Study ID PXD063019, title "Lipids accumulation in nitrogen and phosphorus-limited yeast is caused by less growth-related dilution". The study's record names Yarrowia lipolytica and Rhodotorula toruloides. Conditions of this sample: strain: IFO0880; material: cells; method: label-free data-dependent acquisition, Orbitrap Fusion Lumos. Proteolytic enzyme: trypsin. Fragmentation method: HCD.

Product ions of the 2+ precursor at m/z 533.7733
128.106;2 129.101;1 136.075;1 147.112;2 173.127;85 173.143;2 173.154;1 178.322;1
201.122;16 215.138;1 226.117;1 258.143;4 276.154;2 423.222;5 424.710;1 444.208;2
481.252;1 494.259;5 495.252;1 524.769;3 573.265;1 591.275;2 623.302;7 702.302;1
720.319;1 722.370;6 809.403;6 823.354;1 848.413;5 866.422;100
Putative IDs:
#1 SIGSVEAFEK (0.99)
Mods: none
Formula: C47H75N11O17
Precursor mass error: -2.1 ppm
Share of listed intensity explained: 93%
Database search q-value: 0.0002
Cleavage: one end was not made by the enzyme
Order not fixed by the main ion series: S1-I2
Peak identities:
128.106;2[?] 129.101;1[y(1)-H2O] 136.075;1[?] 147.112;2[y(1)] 173.127;85[a(2)] 173.143;2[?] 173.154;1[?] 178.322;1[?]
201.122;16[b(2)] 215.138;1[?] 226.117;1[?] 258.143;4[b(3)] 276.154;2[y(2)] 423.222;5[y(3)] 424.710;1[y(8)-H2O²⁺] 444.208;2[?]
481.252;1[y(9)-H2O²⁺] 494.259;5[y(4)] 495.252;1[?] 524.769;3[parent-H2O²⁺] 573.265;1[?] 591.275;2[?] 623.302;7[y(5)] 702.302;1[?]
720.319;1[?] 722.370;6[y(6)] 809.403;6[y(7)] 823.354;1[?] 848.413;5[y(8)-H2O] 866.422;100[y(8)]